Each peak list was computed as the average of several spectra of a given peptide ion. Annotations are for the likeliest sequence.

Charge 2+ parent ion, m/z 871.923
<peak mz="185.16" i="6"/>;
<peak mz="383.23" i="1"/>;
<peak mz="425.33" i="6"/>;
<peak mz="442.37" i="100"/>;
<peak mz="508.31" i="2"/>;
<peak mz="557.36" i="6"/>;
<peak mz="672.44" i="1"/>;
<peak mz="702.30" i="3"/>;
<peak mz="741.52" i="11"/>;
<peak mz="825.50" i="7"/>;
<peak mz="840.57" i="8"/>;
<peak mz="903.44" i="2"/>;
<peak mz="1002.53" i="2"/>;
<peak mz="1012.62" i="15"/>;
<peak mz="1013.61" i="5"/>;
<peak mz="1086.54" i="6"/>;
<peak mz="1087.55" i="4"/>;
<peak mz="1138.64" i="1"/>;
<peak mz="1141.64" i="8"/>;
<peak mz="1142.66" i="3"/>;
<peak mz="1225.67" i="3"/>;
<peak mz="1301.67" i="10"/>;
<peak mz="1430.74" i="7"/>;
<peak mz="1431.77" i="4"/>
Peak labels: y4 = 442.37, y5 = 557.36, y7 = 741.52, y8 = 840.57, y10 = 1012.62, y11 = 1141.64, y13 = 1430.74, b2 = 185.16, b8 = 903.44, b9 = 1002.53, y12 or b12 = 1301.67, y10+i = 1013.61, y11+i = 1142.66, y13+i = 1431.77
Proposed peptide: ALQEC[+57.0215]EGDVLADPGLR
Match confidence: secure, 99%
Runners-up: none
Chemical formula: C72H119N21O27S; Matched intensity: 85%; Backbone bonds with an ion: 8 of 15

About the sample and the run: The sample under study is from Zea mays. Peptides were fragmented with HCD. Fragments were measured at unit resolution, so match them within 0.5 m/z.